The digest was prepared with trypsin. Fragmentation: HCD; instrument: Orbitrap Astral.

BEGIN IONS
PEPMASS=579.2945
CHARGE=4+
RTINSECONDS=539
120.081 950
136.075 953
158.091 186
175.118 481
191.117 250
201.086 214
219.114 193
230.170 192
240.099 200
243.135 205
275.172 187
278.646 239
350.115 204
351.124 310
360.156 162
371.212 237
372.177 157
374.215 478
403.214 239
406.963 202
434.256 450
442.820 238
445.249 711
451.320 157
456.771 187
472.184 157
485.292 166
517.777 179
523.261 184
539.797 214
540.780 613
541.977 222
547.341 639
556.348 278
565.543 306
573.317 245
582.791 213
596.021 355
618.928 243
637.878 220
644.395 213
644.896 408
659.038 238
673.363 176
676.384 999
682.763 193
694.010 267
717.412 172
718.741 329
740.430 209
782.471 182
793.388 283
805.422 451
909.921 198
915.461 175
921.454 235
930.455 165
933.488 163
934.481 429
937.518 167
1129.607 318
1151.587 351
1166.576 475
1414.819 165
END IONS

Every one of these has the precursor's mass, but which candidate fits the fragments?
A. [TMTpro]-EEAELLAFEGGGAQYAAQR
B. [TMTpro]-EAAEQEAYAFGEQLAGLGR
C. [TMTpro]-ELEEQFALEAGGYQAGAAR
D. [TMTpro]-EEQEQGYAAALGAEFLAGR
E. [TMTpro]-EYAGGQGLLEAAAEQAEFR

C fits best.

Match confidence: firm, 99%
Fragment annotation:
676.38	b3
136.08	imm Y
120.08	imm F
445.25	y5
547.34	b2
175.12	y1
374.22	y4
805.42	b4
434.26	b1
1151.59	b7
793.39	y8
191.12	FA-CO internal
573.32	y6
278.65	y6-NH3 2+
921.45	y10
201.09	EA internal
243.14	LE internal
219.11	FA internal
158.09	y1-NH3
915.46	b5-H2O
933.49	b5
372.18	LEE internal